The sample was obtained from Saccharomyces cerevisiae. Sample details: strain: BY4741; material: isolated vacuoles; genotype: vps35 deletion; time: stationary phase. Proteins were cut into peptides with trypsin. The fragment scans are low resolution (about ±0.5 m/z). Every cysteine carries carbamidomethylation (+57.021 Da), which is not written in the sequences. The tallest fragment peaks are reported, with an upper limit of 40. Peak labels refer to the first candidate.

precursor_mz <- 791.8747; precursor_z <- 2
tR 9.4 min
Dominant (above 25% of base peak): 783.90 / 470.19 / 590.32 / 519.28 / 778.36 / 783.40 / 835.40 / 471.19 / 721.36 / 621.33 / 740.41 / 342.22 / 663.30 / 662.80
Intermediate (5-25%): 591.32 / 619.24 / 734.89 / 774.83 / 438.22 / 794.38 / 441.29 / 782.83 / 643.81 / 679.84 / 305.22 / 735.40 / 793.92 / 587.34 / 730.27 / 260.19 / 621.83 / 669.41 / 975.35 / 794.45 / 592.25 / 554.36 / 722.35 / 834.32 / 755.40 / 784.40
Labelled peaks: 305.22: y3, 342.22: b3, 441.29: b4, 554.36: b5, 621.33: y11(2+), 734.89: y13(2+), 778.36: y7, 782.83: parent-18(2+)
Assignment: NLNVINHNDDEASK
ID confidence: fairly confident
Modified residues: none
Bonds covered: 6 of 13
Protein match: Nucleoporin NUP100/NSP100 (NUP100, Q02629)
Organism: Saccharomyces cerevisiae
Order not fixed by the main ion series: L2-N3, N6-H7, N8-E11, A12-K14